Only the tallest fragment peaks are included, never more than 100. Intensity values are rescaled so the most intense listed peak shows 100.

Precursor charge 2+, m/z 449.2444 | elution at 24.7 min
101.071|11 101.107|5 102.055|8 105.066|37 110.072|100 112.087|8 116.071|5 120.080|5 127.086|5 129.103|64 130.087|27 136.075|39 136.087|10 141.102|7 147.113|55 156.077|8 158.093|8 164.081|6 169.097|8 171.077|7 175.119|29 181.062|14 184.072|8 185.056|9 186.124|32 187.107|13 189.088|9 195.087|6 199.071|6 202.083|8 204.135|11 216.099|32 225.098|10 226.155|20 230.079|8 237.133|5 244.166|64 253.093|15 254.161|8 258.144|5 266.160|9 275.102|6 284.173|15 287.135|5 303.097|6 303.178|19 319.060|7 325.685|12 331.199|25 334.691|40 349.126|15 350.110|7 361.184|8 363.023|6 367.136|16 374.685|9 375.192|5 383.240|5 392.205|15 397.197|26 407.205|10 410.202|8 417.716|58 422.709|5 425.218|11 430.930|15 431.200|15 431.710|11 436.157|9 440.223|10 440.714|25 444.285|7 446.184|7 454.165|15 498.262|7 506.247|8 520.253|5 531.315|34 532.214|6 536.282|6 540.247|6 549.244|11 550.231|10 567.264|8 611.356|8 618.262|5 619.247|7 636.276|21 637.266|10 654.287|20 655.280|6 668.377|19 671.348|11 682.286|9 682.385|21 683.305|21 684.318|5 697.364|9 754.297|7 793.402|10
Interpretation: SQALDVHK - 99%
Chemical formula: C38H64N12O13 | Monoisotopic mass: 896.4716 Da | Mass error: +3.0 ppm | Intensity explained: 25% | Observed mass: 896.474 Da
Peaks accounted for: 101.071 imm Q | 101.107 imm K | 110.072 imm H | 129.103 y1-H2O | 130.087 y1-NH3 | 147.113 y1 | 199.071 b2-NH3 | 216.099 b2 | 266.160 y2-H2O | 284.173 y2 | 287.135 b3 | 383.240 y3 | 498.262 y4 | 611.356 y5 | 682.385 y6

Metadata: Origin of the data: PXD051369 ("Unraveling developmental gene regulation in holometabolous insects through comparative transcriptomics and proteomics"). The specimen is from Bombyx mori. The sample: material: whole animal; time: pupa, day 3 post-pupation; stage: pupa. Proteins were subjected to digestion with trypsin. The fragmentation method was HCD, and the measurements were made on Orbitrap Exploris 480.